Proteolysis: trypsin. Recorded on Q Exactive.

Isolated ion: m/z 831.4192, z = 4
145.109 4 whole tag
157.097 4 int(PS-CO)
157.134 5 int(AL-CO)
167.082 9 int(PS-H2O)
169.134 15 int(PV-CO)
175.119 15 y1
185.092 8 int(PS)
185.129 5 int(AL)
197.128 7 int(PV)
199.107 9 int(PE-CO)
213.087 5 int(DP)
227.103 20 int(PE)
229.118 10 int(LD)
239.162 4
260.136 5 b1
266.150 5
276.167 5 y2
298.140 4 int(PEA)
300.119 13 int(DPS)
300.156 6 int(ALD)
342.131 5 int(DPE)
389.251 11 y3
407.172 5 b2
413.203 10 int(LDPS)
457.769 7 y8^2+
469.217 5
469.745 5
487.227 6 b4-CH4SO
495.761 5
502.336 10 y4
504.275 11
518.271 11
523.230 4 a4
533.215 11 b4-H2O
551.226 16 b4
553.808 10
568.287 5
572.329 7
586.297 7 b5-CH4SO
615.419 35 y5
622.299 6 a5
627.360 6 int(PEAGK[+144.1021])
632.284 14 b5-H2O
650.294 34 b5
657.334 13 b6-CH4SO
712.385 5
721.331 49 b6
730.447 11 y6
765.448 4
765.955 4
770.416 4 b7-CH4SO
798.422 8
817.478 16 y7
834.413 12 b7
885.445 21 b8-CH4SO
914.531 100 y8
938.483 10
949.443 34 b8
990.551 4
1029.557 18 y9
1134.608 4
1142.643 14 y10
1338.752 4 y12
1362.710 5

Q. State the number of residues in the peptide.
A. 29 amino acid residues.

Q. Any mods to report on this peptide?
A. Yes, the following: an iTRAQ 4-plex tag on the N-terminus, oxidation on M2, an iTRAQ 4-plex tag on K13 and phosphorylation on S17.

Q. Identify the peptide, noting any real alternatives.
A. [+144.1021]-DM[+15.9949]GSVALDPEAGK[+144.1021]GNAS[+79.9663]PVLDPSDLILTR
Confidence: confident